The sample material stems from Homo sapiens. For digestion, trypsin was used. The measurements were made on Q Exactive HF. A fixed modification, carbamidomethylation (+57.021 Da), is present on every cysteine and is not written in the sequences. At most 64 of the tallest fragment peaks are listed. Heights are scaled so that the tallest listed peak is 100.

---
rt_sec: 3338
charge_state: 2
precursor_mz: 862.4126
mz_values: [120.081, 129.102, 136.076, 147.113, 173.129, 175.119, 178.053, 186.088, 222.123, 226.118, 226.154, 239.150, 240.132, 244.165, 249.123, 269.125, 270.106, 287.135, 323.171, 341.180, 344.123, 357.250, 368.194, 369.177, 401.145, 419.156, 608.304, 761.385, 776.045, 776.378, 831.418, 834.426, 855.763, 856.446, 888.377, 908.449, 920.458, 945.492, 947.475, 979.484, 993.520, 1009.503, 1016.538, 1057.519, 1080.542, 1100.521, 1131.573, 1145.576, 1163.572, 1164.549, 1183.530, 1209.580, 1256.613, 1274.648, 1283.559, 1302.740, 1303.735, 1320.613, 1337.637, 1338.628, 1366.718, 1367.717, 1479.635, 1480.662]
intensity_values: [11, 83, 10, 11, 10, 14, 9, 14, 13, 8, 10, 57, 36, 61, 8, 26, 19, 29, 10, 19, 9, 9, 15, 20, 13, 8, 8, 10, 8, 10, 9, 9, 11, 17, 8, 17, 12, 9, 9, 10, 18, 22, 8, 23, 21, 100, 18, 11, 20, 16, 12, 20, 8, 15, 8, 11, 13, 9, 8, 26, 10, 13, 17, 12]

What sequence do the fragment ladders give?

Charge 2+ and m/z 862.4126 put the neutral mass of the precursor at 1722.811 Da.

The y series is read from the C-terminus and starts from water plus a proton (19.018):
y1 147.113: +128.095 = K
y2 244.165: +97.052 = P
y3 357.250: +113.085 = L/I
y ion 761.385: +404.135 = a gap of unknown composition
y ion 908.449: +147.064 = F
y ion 1009.503: +101.054 = T
y ion 1080.542: +71.039 = A
y ion 1209.580: +129.038 = E
y ion 1338.628: +129.048 = possibly E
Last y -> MH+ (whole peptide): 385.19 = a gap of unknown composition

We read the b series from the N-terminus, starting from a proton (1.007):
b2 186.088: +185.081 = possibly A + N, or G + Q (order not shown)
b3 287.135: +101.047 = T
b ion 1480.662: +1193.527 = a gap of unknown composition
End of the b ladder to MH+ - H2O: 225.15 = possibly K + P (order not shown)

The complement of y 1338.628 lies 99.06 from b 287.135: V

Partial sequence: {185.081}TV{129.048}EATF{404.135}LPK. I and L are not distinguished.

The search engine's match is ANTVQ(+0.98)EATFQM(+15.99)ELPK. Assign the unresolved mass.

The gap of 185.081 is AN, calculated 185.080.
The gap of 129.048 is Q(+0.98), calculated 129.043.
The gap of 404.135 is QM(+15.99)E, calculated 404.137.
Its calculated mass is 1722.813 Da, and the precursor gives 1722.811.

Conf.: 0.98
Peak assignments:
- 147.11: y1
- 244.17: y2
- 357.25: y3
- 761.39: y6
- 908.45: y7
- 1009.50: y8
- 1080.54: y9
- 1209.58: y10
- 1338.63: y11
- 186.09: b2
- 287.14: b3
- 1480.66: b13
- 129.10: y1-H2O
- 226.15: y2-H2O
- 1016.54: y9-CH4SO
- 1145.58: y10-CH4SO
- 1320.61: y11-H2O
- 269.13: b3-H2O
- 270.11: b3-NH3
- 368.19: b4-H2O
- 369.18: b4-NH3
- 120.08: imm(F)